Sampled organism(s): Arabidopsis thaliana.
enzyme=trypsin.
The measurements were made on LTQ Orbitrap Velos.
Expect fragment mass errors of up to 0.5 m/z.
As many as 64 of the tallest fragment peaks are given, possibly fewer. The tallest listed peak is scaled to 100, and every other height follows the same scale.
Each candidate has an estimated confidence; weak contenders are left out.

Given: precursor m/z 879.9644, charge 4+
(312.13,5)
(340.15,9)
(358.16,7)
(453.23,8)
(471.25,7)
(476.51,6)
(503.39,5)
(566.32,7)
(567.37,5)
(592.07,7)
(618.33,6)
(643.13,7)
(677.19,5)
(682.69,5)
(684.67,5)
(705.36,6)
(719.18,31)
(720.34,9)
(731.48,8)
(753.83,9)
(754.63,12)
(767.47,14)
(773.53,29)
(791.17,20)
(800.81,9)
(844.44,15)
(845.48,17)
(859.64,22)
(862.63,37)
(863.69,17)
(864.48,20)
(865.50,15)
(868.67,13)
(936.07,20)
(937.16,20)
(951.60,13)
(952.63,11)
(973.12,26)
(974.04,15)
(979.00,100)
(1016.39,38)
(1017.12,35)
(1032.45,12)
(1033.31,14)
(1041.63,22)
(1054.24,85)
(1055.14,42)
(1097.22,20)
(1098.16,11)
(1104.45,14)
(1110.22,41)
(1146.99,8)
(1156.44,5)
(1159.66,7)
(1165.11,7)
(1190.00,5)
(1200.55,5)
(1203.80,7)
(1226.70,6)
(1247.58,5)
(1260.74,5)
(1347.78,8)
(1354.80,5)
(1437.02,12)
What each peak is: 340.15: b2-H2O; 358.16: b2; 453.23: b3-H2O; 471.25: b3; 476.51: y8 2+; 503.39: y4; 566.32: b4-H2O; 618.33: y5; 719.18: y12 2+; 731.48: y6; 773.53: y20 3+; 844.44: y22 3+; 862.63: b14 2+; 936.07: y24 3+; 951.60: y8; 979.00: y25 3+; 1016.39: y26 3+; 1054.24: y27 3+; 1097.22: y28 3+; 1200.55: b9; 1226.70: y10; 1437.02: y12
Matches:
#1 (ac)-WELLQQM(ox)NVGTRPINLEPIFQGYIDSLKR (0.60)
Measured neutral mass: 3515.828 Da